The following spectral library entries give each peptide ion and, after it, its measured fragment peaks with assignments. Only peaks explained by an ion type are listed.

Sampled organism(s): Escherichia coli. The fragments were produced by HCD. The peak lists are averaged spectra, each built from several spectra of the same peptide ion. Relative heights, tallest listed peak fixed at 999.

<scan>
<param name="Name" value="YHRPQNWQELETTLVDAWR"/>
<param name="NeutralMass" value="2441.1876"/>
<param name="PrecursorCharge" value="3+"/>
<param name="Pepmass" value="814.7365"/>
<peak_mz>961.51 620.29 1090.56 646.33 759.43 860.47 432.24 555.77 676.83 547.26 1203.64 741.35 457.23 175.12 1332.69 301.13 982.47 796.40 1071.54 1239.58 783.37</peak_mz>
<relInt>999 897 712 566 528 525 457 451 409 397 390 358 349 340 333 326 279 250 248 225 186</relInt>
<ann>"y8" "b9(2+)" "y9" "y5" "y6" "y7" "y3" "b8(2+)" "b10(2+)" "y4" "y10" "b11(2+)" "b3" "y1" "y11" "b2" "b7" "b6" "y17(2+)" "b9" "b12-NH3(2+)"</ann>
</scan>
Confidence: 99%

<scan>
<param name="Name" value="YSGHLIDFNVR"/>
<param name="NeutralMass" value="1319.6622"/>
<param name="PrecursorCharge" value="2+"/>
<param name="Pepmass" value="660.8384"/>
<peak_mz>763.41 876.49 535.30 175.12 650.33 417.19 445.18 195.09 136.08 507.28 167.09 282.12 530.27 558.27 120.08 579.31 518.27 251.15 308.17 274.19 395.20 223.15 223.11 1070.57 1013.55 158.09 264.11 257.16 388.23 535.79 559.28 786.38</peak_mz>
<relInt>999 957 684 524 488 370 303 290 259 253 213 204 198 196 186 171 159 152 144 137 129 110 107 105 90 87 78 75 66 61 57 52</relInt>
<ann>"y6" "y7" "y4" "y1" "y5" "a4" "b4" "internal GH" "immonium Y" "y8(2+)" "internal GH-CO" "internal SGH" "a5" "b5" "immonium F" "y10(2+)" "y4-NH3" "internal HL" "internal GHL" "y2" "internal SGHL" "internal HL-CO" "a2" "y9" "y8" "y1-NH3" "internal SGH-H2O" "y2-NH3" "y3" "y9(2+)" "b5 M+1" "b7"</ann>
</scan>
Confidence: 99%

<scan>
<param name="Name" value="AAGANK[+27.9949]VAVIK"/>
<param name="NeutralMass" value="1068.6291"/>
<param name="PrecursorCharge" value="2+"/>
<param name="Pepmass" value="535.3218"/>
<peak_mz>147.11 129.10 115.09 200.10 143.08 130.09 260.20 430.30 271.14 529.37 799.51 342.18 399.20 927.56 327.20 370.21 359.27 685.46 270.18 368.16</peak_mz>
<relInt>999 879 824 681 636 528 409 396 385 278 227 193 189 184 182 181 178 155 149 106</relInt>
<ann>"y1" "y1-H2O" "a2" "b3" "b2" "y1-NH3" "y2" "y4" "b4" "y5" "y7" "internal ANK[+27.9949]" "internal GANK[+27.9949]" "y9" "internal K[+27.9949]VA" "internal NK[+27.9949]V" "y3" "y6" "internal VAV" "b5-NH3"</ann>
</scan>
Confidence: 99%